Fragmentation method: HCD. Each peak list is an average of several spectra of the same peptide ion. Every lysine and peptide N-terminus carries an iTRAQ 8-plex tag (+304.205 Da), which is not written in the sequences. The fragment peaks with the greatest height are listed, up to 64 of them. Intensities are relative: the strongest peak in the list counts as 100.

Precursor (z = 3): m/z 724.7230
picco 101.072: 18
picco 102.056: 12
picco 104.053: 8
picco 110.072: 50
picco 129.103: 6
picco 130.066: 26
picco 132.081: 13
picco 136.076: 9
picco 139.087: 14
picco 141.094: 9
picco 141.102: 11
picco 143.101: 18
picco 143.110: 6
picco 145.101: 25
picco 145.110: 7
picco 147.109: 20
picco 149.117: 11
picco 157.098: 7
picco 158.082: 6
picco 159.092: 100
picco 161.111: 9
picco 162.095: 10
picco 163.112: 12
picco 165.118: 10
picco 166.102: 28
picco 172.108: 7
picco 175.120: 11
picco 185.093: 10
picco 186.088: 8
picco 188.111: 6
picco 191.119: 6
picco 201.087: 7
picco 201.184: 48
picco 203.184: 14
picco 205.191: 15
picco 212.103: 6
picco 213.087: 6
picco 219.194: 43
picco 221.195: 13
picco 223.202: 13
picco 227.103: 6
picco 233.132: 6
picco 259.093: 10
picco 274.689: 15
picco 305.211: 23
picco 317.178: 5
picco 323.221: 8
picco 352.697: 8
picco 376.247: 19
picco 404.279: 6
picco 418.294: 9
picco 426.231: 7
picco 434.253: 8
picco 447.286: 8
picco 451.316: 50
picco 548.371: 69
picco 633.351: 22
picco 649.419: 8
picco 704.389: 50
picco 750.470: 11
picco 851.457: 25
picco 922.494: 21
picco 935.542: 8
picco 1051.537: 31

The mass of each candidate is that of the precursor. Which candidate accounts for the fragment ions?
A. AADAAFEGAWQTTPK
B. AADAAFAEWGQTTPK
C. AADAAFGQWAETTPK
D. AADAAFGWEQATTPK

B, that is, AADAAFAEWGQTTPK.

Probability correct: 0.99
What each peak is:
451.316,y1
548.371,y2
274.689,y2^2
649.419,y3
750.470,y4
935.542,y6
376.247,b1
447.286,b2
633.351,b4
704.389,b5
851.457,b6
922.494,b7
1051.537,b8
101.072,imm. Q
102.056,imm. E
159.092,imm. W
305.211,intact tag